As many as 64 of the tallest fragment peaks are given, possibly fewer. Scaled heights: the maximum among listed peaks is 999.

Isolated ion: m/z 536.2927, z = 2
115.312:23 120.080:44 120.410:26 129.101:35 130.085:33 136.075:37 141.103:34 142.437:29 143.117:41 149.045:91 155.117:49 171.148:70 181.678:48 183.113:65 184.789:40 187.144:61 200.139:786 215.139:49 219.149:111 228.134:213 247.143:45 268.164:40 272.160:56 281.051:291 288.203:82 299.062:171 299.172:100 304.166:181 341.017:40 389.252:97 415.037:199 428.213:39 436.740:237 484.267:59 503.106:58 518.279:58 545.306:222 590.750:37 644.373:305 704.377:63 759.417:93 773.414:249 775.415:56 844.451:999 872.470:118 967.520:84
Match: NIAEVGAEIR, almost certain
PTMs: none | Share of listed intensity explained: 51% | Cleavages seen: 5 of 9
Peak labels:
y8	844.451
a2	200.139
y6	644.373
y7	773.414
y5	545.306
b2	228.134
b3	299.172
y2	288.203
b4	428.213

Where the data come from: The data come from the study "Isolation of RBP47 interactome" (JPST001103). The sample was taken from Arabidopsis thaliana. The study asks whether the stress granule protein TSN acts as a scaffold for stress granule composition in Arabidopsis. GFP-RBP47 protein complexes were immunoprecipitated from leaves of wild-type and tsn1 tsn2 double knockout plants under normal (23°C) or heat stress (39°C, 60 min) conditions. Free-GFP plants were the control, with two biological replicates. The sample: material: leaf; extract: anti-GFP immunoprecipitate, on-bead tryptic digest. Proteolysis was carried out with trypsin. The mass spectrometer was LTQ Orbitrap.